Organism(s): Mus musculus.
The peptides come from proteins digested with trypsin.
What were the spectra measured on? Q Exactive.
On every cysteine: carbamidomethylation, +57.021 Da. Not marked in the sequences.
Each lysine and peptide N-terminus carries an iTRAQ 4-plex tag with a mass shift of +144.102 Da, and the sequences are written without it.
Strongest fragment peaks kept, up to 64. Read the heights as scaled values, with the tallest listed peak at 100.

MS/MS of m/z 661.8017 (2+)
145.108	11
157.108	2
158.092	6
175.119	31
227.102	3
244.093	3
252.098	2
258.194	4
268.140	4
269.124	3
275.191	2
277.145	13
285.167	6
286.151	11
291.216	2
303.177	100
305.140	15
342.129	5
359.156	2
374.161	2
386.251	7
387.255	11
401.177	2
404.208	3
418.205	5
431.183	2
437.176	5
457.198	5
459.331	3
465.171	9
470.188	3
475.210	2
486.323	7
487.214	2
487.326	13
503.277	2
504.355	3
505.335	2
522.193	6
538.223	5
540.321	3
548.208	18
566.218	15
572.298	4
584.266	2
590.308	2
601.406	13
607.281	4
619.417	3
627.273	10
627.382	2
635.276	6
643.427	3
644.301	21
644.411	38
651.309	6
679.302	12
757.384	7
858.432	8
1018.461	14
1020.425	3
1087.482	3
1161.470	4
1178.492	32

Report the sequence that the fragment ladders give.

The precursor ion at m/z 661.8017 carries charge 2+, so its neutral mass is 1321.589 Da.

Start at 19.018 (water plus a proton) and follow the y series from the C-terminus:
y1 175.119: +156.101 = R
y2 303.177: +128.058 = Q
y3 418.205: +115.028 = D
y5 644.301: +226.096 = a gap consistent with E + P
y6 757.384: +113.083 = L/I
y7 858.432: +101.048 = T
y8 1018.461: +160.029 = C(+57.02)
Whole peptide (MH+) minus the last y ion: 304.14 = C(+57.02) with the terminal +144.10

The b series goes from the N-terminus, and its starting value is a proton (1.007):
b1 305.140: +304.133 = C(+57.02) with the terminal +144.10
b2 465.171: +160.031 = C(+57.02)
b3 566.218: +101.047 = T
b4 679.302: +113.084 = L/I
b ion 1020.425: +341.123 = an unread stretch
How far from the last b ion to MH+ minus water? 284.16 = a gap consistent with Q + R

From these steps alone: CCTL[gap 226.096]DQR. Any L could be I.

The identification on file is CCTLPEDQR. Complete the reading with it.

226.096 Da is PE, whose residues add up to 226.095.
The peptide's calculated mass is 1321.588 Da.

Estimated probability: 99%
Peak annotations:
* 145.108 = cleaved tag
* 157.108 = y1-H2O
* 158.092 = y1-NH3
* 175.119 = y1
* 227.102 = PE internal
* 244.093 = DQ internal
* 277.145 = a1
* 285.167 = y2-H2O
* 286.151 = y2-NH3
* 303.177 = y2
* 305.140 = b1
* 342.129 = PED internal
* 401.177 = y3-NH3
* 418.205 = y3
* 437.176 = a2
* 465.171 = b2
* 470.188 = PEDQ internal
* 538.223 = a3
* 548.208 = b3-H2O
* 566.218 = b3
* 627.273 = y5-NH3
* 644.301 = y5
* 651.309 = a4
* 679.302 = b4
* 757.384 = y6
* 858.432 = y7
* 1018.461 = y8
* 1020.425 = b7